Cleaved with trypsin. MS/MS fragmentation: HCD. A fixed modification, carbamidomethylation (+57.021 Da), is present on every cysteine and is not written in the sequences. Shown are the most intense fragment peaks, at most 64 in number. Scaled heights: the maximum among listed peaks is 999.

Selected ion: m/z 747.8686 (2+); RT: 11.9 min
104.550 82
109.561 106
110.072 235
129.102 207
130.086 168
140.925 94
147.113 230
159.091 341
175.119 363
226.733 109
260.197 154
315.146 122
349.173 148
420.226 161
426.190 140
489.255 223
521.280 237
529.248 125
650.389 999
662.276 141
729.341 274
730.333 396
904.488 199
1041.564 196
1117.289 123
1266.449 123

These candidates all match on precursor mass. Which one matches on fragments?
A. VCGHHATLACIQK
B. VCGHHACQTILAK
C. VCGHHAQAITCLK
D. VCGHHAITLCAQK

C

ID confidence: 0.99
Peak labels:
m/z 110.072: imm. H
m/z 129.102: y1-H2O
m/z 130.086: y1-NH3
m/z 147.113: y1
m/z 260.197: y2
m/z 420.226: y3
m/z 521.280: y4
m/z 529.248: b10-H2O++
m/z 662.276: b6
m/z 904.488: y8
m/z 1041.564: y9